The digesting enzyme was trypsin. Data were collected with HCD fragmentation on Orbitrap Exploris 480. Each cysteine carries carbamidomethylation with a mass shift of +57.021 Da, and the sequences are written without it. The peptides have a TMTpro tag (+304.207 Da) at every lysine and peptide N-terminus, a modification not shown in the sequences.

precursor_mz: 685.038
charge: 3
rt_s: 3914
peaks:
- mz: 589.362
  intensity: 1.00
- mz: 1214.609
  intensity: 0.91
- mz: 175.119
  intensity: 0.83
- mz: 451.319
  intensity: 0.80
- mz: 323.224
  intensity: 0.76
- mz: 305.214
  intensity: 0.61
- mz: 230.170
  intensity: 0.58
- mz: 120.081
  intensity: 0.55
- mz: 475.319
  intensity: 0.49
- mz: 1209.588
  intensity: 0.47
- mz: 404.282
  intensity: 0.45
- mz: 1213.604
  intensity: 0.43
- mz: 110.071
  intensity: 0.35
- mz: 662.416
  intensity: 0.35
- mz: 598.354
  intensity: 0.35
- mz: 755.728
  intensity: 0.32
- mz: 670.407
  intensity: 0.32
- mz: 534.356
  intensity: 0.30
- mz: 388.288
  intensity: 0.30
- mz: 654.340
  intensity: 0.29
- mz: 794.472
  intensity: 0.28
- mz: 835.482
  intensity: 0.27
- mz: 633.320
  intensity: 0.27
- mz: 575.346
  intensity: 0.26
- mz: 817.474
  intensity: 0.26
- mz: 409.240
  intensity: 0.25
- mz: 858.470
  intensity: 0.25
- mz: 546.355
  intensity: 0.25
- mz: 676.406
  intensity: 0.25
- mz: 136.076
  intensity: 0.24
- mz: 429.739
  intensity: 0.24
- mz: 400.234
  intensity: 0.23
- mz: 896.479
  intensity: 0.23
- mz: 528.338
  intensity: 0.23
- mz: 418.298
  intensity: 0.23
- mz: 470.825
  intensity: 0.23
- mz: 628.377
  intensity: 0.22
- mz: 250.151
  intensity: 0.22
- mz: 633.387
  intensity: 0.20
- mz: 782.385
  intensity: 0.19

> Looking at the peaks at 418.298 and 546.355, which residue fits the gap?
The gap is 128.057, which matches glutamine (Q), residue mass 128.059.

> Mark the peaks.
451.319 = y1, 598.354 = y2, 858.470 = y4, 429.739 = y4^2, 418.298 = b1, 546.355 = b2, 633.387 = b3, 835.482 = b5, 534.356 = y2-64, 794.472 = y4-64, 817.474 = b5-18, 136.076 = Y immonium, 305.214 = intact tag

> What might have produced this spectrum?
#1 LQSTTVM[+15.9949]NPYM[+15.9949]K (0.99)